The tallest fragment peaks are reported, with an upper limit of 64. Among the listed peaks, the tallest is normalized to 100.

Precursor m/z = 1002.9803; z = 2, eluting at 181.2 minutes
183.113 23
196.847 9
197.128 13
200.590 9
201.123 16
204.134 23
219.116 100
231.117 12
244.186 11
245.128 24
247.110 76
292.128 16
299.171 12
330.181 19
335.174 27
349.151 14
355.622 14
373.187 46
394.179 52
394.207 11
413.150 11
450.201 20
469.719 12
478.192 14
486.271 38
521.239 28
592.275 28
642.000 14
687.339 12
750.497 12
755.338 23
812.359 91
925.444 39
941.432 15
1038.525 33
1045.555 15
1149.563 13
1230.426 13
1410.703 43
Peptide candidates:
#1 M[Oxidation]VFSNPFQLIGYAADMGK - high
Elemental formula: C91H137N21O26S2
Theoretical neutral mass: 2003.9485 Da
Precursor mass error: -1.2 ppm
Bond coverage: 12 of 17
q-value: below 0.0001
Protein: Chlorosome protein I (csmI, O68988)
Protein positions: 99-116
Precursor neutral mass: 2003.946 Da
Order not fixed by the main ion series: M1-V2, S4-N5, P6-Q8, G17-K18
Matched peaks: 183.113 [b2-CH4SO+], 204.134 [y2+], 219.116 [a2+], 245.128 [int PF], 247.110 [b2+], 292.128 [int GYA], 330.181 [b3-CH4SO+], 335.174 [y3+], 349.151 [int FSN], 373.187 [int PFQ], 394.179 [b3+], 450.201 [y4+], 486.271 [int PFQL], 521.239 [y5+], 592.275 [y6+], 755.338 [y7+], 812.359 [y8+], 925.444 [y9+], 1038.525 [y10+], 1149.563 [y11-NH3+], 1410.703 [y13+]

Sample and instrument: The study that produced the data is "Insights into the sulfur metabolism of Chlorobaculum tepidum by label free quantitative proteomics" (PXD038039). The biological material was derived from Chlorobaculum tepidum TLS. The sample: material: whole cell lysate; time: 20 hours post incubation. The protease used was trypsin. Fragmentation was done with HCD.